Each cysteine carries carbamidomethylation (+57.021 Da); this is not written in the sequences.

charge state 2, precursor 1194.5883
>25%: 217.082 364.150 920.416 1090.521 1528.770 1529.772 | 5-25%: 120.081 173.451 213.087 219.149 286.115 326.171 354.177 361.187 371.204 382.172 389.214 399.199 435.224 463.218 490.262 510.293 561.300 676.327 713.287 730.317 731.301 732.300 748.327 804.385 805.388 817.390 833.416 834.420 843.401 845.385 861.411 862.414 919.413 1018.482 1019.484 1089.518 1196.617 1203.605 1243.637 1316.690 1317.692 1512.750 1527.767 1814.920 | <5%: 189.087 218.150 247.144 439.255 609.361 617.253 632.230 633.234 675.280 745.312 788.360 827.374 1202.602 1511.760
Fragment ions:
  120.081 imm(F)
  189.087 a2
  217.082 b2
  218.150 y2
  286.115 int NGGG
  326.171 int IPD
  361.187 int FVN
  364.150 b3
  371.204 y4-H2O
  389.214 y4
  435.224 a4
  439.255 int IPDL
  463.218 b4
  490.262 y5
  510.293 int PDLIA
  561.300 y6
  609.361 int PDLIAV
  617.253 b6-NH3
  676.327 y7
  730.317 b8-H2O
  731.301 b8-NH3
  748.327 b8
  804.385 y8
  805.388 y8 isotope
  833.416 a9
  843.401 b9-H2O
  861.411 b9
  919.413 y9
  920.416 y9 isotope
  1018.482 y10
  1089.518 y11
  1202.602 y12
  1527.767 y15
Ranked matches:
1) SEFVNGGGIPDLIAVDQDATGNAK [0.99]
PTMs: none
Calculated monoisotopic mass: 2387.1605 Da
Matched intensity: 49%
Bonds covered: 15 of 23
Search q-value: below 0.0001
Protein's organism: Sulfurospirillum multivorans

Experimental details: The study's record names Sulfurospirillum multivorans and Sulfurospirillum cavolei NBRC 109482. The proteins had been digested by trypsin. Acquired on Orbitrap Fusion with HCD.